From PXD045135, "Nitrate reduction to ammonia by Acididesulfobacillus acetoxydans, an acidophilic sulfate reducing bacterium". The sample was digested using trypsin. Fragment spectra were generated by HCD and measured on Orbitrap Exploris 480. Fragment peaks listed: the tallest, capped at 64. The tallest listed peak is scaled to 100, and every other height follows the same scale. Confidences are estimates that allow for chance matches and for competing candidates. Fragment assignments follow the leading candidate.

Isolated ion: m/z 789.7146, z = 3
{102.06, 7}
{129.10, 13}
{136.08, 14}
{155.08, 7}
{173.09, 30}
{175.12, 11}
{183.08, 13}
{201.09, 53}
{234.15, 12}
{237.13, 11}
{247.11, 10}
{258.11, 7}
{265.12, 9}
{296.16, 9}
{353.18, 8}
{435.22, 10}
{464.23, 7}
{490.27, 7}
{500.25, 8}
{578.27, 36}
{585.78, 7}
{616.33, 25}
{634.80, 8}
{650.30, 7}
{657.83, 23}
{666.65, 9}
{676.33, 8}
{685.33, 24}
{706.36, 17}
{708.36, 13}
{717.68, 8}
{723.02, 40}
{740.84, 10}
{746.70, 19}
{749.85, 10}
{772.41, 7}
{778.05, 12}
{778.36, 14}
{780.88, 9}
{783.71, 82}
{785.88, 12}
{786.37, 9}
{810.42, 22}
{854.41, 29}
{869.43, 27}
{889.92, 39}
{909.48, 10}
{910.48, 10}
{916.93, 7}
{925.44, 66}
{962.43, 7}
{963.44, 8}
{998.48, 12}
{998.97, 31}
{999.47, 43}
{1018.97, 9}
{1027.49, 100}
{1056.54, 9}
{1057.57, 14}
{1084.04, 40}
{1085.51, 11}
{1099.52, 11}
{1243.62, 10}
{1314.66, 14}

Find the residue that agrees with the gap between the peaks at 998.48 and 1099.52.
The interval measures 101.04 and matches threonine (T), residue mass 101.05.

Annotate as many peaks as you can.
mz,ion
175.12,y1
464.23,y4
578.27,y5
706.36,y6
869.43,y7
435.22,y7++
998.48,y8
1099.52,y9
585.78,y10++
650.30,y11++
854.41,y14++
889.92,y15++
925.44,y16++
998.97,y17++
1027.49,y18++
1084.04,y19++
723.02,y19+++
746.70,y20+++
201.09,b2
634.80,b12++
685.33,b13++
749.85,b14++
916.93,y16-NH3++
1018.97,y18-NH3++
183.08,b2-H2O
296.16,b3-H2O
353.18,b4-H2O
500.25,b5-H2O
676.33,b13-H2O++
740.84,b14-H2O++
102.06,a1
173.09,a2
783.71,parent-H2O+++
136.08,Y immonium
999.47,y17++ 13C

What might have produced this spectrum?
EALGFAAHRDEATEYKNMSAR - 99%